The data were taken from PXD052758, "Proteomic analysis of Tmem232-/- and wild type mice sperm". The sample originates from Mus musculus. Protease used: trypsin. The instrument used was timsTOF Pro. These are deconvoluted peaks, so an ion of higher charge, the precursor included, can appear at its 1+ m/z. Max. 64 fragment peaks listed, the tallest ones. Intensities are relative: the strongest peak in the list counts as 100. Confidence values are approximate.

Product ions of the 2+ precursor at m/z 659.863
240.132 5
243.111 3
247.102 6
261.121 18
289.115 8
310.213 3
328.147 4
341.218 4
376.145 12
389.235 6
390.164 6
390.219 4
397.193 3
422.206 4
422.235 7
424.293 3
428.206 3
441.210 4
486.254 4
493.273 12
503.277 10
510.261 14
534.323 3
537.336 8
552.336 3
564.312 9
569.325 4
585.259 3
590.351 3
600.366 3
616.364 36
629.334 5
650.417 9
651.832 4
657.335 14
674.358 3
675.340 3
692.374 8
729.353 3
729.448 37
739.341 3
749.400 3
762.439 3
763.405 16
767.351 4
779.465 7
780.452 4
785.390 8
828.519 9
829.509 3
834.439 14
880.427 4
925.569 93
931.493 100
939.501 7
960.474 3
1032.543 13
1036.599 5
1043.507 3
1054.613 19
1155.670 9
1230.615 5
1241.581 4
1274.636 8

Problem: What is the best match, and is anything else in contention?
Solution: YTEPVILNLEK - 99%

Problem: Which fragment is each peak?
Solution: 310.213: int. PVI | 328.147: int. TEP | 341.218: int. ILN | 376.145: b3-H2O | 389.235: y3 | 486.254: y4-NH3 | 503.277: y4 | 537.336: int. PVILN | 569.325: y10-H2O++ | 616.364: y5 | 650.417: int. PVILNL | 729.448: y6 | 828.519: y7 | 925.569: y8 | 1036.599: y9-H2O | 1054.613: y9 | 1155.670: y10

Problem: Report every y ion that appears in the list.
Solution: y3, y4, y5, y6, y7, y8, y9 and y10.